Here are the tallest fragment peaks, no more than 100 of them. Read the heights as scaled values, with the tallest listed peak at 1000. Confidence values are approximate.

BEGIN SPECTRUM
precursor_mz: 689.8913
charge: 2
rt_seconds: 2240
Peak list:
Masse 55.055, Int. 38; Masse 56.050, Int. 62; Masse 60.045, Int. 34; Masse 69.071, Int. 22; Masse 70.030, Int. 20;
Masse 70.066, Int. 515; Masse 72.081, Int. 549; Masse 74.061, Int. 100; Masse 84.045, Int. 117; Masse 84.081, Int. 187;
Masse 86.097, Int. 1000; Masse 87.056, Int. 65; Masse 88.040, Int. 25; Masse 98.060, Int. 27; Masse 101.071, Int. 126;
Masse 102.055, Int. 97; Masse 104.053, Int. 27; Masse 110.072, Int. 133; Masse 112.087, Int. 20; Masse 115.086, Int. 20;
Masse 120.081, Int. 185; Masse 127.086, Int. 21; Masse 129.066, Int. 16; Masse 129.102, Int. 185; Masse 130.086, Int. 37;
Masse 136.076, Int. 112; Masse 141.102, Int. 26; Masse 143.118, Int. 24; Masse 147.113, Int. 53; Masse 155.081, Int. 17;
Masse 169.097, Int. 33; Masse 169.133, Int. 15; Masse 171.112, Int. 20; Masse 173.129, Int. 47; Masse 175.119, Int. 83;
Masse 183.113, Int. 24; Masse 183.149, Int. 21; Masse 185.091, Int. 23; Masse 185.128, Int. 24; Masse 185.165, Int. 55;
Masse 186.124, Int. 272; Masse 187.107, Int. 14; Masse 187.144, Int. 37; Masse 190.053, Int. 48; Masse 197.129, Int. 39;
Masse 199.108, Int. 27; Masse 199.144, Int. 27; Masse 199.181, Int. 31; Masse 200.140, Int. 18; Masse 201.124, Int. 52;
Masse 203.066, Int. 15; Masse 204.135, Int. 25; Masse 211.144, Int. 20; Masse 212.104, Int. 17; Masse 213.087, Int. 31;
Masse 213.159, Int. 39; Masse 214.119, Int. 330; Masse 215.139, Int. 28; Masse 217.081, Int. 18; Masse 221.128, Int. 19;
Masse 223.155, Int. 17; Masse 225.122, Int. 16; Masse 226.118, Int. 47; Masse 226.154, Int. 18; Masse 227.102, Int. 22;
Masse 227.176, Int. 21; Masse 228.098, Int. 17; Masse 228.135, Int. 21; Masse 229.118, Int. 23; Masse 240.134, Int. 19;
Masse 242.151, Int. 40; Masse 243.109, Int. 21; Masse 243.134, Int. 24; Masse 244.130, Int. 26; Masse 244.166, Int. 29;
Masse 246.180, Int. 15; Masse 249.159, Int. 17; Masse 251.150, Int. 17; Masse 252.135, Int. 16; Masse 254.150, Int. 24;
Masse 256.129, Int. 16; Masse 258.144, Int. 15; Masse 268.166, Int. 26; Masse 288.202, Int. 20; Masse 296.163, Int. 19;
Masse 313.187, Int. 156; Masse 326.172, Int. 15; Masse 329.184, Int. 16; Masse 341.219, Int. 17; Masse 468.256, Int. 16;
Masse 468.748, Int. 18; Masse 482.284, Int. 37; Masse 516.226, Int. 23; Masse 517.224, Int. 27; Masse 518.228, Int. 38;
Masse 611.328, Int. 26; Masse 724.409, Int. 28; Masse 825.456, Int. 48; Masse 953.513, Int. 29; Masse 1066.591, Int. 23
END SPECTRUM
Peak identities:
y1 175.119
y2 288.202
y4 482.284
y5 611.328
y6 724.409
y7 825.456
y8 953.513
y9 1066.591
b2 214.119
b3 313.187
y8-H2O^2+ 468.256
y8-NH3^2+ 468.748
b3-NH3 296.163
a1 87.056
a2 186.124
int VL-CO 185.165
int TL-CO 187.144
int TL-H2O 197.129
int VV 199.144
int VL 213.159
int TL 215.139
int HL-CO 223.155
int LE-H2O 225.122
int LQ 242.151
int LE 243.134
int HL 251.150
int VLQ 341.219
Imm-V 72.081
Imm-T 74.061
Imm-E-H2O 84.045
Imm-L/I 86.097
Imm-Q 101.071
Imm-E 102.055
Imm-H 110.072
Imm-R-NH3 112.087
Matches: {"NVVLQTLEGHLR": "99%"}
Intensity explained: 58%
Cleavages seen: 9 of 11
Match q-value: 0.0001
Protein match: Flotillin-2 (FLOT2, Q14254)
Protein's organism: Homo sapiens
Measured neutral mass: 1377.768 Da
Order not shown by the fragments: N1-V2, G9-H10

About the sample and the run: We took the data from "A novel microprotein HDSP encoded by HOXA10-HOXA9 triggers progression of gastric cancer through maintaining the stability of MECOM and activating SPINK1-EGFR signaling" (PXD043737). Origin (species): Homo sapiens. Proteins were subjected to digestion with trypsin. Acquired on Q Exactive HF with HCD.